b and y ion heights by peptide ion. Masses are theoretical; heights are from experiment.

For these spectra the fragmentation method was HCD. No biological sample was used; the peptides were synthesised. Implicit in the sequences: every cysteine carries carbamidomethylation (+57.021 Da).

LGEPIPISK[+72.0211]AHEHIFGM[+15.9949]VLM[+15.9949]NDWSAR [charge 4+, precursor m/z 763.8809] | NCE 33
171.113: 100% (b2), 175.119: 31% (y1), 246.156: 13% (y2), 300.155: 51% (b3), 333.188: 22% (y3)
397.208: 22% (b4), 448.190: 8% (y7 2+), 510.292: 25% (b5), 519.267: 69% (y4), 634.294: 26% (y5)
649.333: 5% (b17 3+), 656.295: 5% (y11 2+), 748.337: 85% (y6), 749.354: 28% (y18 3+), 848.411: 21% (y21 3+)
871.467: 15% (b15 2+), 895.373: 83% (y7), 973.496: 29% (b17 2+), 987.951: 6% (y16 2+), 1008.457: 37% (y8)
1107.525: 13% (y9), 1123.528: 5% (y18 2+), 1167.044: 21% (y19 2+), 1272.112: 30% (y21 2+), 1311.582: 14% (y11)
1458.650: 7% (y12)

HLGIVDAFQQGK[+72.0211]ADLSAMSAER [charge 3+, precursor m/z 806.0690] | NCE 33
175.119: 55% (y1), 251.150: 20% (b2), 304.162: 8% (y2), 308.172: 6% (b3), 375.199: 13% (y3)
421.256: 19% (b4), 462.231: 25% (y4), 491.261: 3% (b9 2+), 520.324: 20% (b5), 583.801: 4% (b11 2+)
593.271: 25% (y5), 635.351: 24% (b6), 664.308: 44% (y6), 706.388: 42% (b7), 719.378: 3% (b13 2+)
751.340: 79% (y7), 853.457: 38% (b8), 864.424: 52% (y8), 979.451: 78% (y9), 981.515: 16% (b9)
1050.488: 100% (y10), 1109.574: 17% (b10), 1166.595: 30% (b11), 1250.604: 14% (y11), 1307.626: 43% (y12)
1366.711: 5% (b12), 1435.685: 11% (y13)

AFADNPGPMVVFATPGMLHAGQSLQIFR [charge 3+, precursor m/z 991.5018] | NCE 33
175.119: 19% (y1), 219.113: 45% (b2), 290.150: 9% (b3), 322.187: 9% (y2), 405.177: 10% (b4)
435.271: 4% (y3), 519.220: 9% (b5), 563.330: 5% (y4), 578.815: 20% (y10 2+), 635.357: 5% (y11 2+)
673.294: 3% (b7), 676.414: 4% (y5), 729.388: 8% (y13 2+), 763.446: 9% (y6), 777.914: 57% (y14 2+)
828.438: 17% (y15 2+), 863.956: 8% (y16 2+), 891.505: 5% (y7), 937.491: 18% (y17 2+), 948.526: 50% (y8)
987.025: 20% (y18 2+), 1019.563: 56% (y9), 1036.559: 7% (y19 2+), 1099.524: 3% (b11), 1150.606: 5% (y21 2+)
1156.622: 50% (y10), 1179.116: 3% (y22 2+), 1227.643: 12% (y23 2+), 1269.706: 19% (y11), 1400.747: 5% (y12)
1457.768: 12% (y13), 1554.821: 100% (y14), 1655.869: 25% (y15), 1726.906: 12% (y16), 1873.974: 16% (y17)
1973.043: 10% (y18)

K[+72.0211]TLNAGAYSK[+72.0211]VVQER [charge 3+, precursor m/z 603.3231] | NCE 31
175.119: 47% (y1), 216.614: 1% (y3 2+), 266.148: 10% (y4 2+), 300.671: 5% (b5 2+), 302.171: 18% (b2)
304.162: 20% (y2), 315.682: 2% (y5 2+), 329.182: 19% (b6 2+), 364.701: 2% (b7 2+), 415.255: 6% (b3)
415.740: 6% (y6 2+), 432.220: 37% (y3), 446.232: 2% (b8 2+), 459.256: 7% (y7 2+), 489.748: 3% (b9 2+)
529.298: 15% (b4), 531.289: 100% (y4), 600.335: 10% (b5), 604.817: 2% (y10 2+), 630.357: 80% (y5)
640.336: 8% (y11 2+), 657.357: 27% (b6), 728.394: 23% (b7), 830.473: 29% (y6), 891.457: 8% (b8)
917.505: 33% (y7), 978.489: 23% (b9), 1080.568: 6% (y8), 1151.605: 2% (y9), 1178.605: 1% (b10)
1277.674: 1% (b11)

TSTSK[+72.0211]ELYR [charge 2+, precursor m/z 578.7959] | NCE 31
175.119: 100% (y1), 189.087: 19% (b2), 338.182: 17% (y2), 434.232: 3% (y6 2+), 451.266: 11% (y3)
484.756: 7% (y7 2+), 577.283: 1% (b5), 580.309: 75% (y4), 780.425: 13% (y5), 867.457: 23% (y6)
968.505: 29% (y7), 1055.537: 9% (y8)

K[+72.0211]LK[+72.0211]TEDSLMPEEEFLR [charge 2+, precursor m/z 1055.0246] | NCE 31
175.119: 12% (y1), 288.203: 4% (y2), 314.207: 28% (b2), 435.271: 9% (y3), 514.324: 45% (b3)
564.314: 8% (y4), 582.292: 1% (y9 2+), 615.371: 11% (b4), 644.329: 1% (b10 2+), 683.321: 1% (y11 2+)
693.357: 4% (y5), 744.414: 6% (b5), 822.399: 2% (y6), 859.441: 8% (b6), 898.425: 1% (y14 2+)
919.452: 100% (y7), 946.473: 4% (b7), 967.969: 1% (b15 2+), 1050.492: 29% (y8), 1059.557: 4% (b8)
1163.577: 12% (y9), 1190.597: 4% (b9), 1250.609: 24% (y10), 1365.635: 20% (y11), 1494.678: 14% (y12)
1545.735: 1% (b12), 1595.726: 34% (y13), 1795.842: 10% (y14), 1908.926: 1% (y15)

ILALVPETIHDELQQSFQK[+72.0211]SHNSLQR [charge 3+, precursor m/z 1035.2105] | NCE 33
175.119: 14% (y1), 227.175: 45% (b2), 298.213: 99% (b3), 303.178: 5% (y2), 411.297: 23% (b4)
416.262: 4% (y3), 503.294: 5% (y4), 617.337: 8% (y5), 754.395: 13% (y6), 841.427: 20% (y7)
1008.990: 4% (y16 2+), 1041.544: 11% (y8), 1077.520: 12% (y17 2+), 1134.062: 10% (y18 2+), 1169.602: 11% (y9)
1184.586: 9% (y19 2+), 1297.633: 100% (y21 2+), 1316.671: 5% (y10), 1347.167: 8% (y22 2+), 1403.703: 14% (y11)
1403.710: 14% (y23 2+), 1531.761: 8% (y12), 1659.820: 8% (y13), 1772.904: 5% (y14)